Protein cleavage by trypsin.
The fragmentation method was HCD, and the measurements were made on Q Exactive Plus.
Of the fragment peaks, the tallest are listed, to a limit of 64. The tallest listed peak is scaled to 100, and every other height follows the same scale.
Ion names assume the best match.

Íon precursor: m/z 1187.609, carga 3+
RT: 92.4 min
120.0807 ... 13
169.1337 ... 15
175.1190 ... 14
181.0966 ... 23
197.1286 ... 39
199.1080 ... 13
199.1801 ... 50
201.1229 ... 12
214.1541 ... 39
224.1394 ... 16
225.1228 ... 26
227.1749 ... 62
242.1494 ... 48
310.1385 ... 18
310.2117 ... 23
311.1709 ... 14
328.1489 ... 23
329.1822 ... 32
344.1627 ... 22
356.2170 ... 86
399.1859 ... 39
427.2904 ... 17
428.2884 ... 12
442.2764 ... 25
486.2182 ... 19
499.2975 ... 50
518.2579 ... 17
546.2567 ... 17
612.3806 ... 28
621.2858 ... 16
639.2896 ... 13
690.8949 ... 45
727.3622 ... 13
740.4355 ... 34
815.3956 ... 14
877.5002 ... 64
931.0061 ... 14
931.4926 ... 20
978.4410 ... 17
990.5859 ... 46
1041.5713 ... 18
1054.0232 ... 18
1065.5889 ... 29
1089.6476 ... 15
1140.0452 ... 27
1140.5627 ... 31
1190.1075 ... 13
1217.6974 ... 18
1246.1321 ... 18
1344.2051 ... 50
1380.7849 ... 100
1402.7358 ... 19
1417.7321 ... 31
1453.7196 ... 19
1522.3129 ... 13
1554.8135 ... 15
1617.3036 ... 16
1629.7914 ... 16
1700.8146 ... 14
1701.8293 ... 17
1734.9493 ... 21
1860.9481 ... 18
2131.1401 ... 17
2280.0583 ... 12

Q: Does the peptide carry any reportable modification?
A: No, none to report.

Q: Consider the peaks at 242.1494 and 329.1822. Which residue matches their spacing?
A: The distance between the peaks is 87.0328, which fits the residue mass of serine (S), 87.0320.

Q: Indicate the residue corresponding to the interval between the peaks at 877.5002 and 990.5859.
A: A difference of 113.0857 is observed; it matches leucine or isoleucine (L/I), residue mass 113.0841.

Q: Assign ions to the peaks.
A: {"175.12": "y1", "442.28": "y4", "499.30": "y5", "612.38": "y6", "740.44": "y7", "877.50": "y8", "990.59": "y9", "1089.65": "y10", "1217.70": "y11", "931.01": "y18(2+)", "1054.02": "y20(2+)", "1140.05": "y22(2+)", "1246.13": "y24(2+)", "1344.21": "y26(2+)", "1417.73": "y27(2+)", "242.15": "b2", "329.18": "b3", "727.36": "b7", "1700.81": "b16", "224.14": "b2-H2O", "225.12": "b2-NH3", "311.17": "b3-H2O", "639.29": "b6-NH3", "214.15": "a2", "169.13": "int PV-CO", "181.10": "int PT-H2O", "197.13": "int PV", "199.11": "int PT", "201.12": "int LS", "310.14": "int PTE-H2O", "310.21": "int PVL", "328.15": "int PTE", "399.19": "int PTEA", "546.26": "int PTEAF", "120.08": "Imm-F", "1701.83": "b16 iso1"}

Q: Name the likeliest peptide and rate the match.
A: QLSPTEAFPVLVGDMDNSGSLNAQVIHQLGPGLR
Confidence: secure
Other possibilities: n/a

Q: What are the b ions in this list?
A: b2, b3, b7 and b16.

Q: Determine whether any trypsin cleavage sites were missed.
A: None.

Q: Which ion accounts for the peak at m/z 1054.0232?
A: mz=1054.0232; ion=y20(2+); description=the last 20 residues (MDNSGSLNAQVIHQLGPGLR), charge 2+

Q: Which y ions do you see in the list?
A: y1, y4, y5, y6, y7, y8, y9, y10, y11, y18, y20, y22, y24, y26 and y27.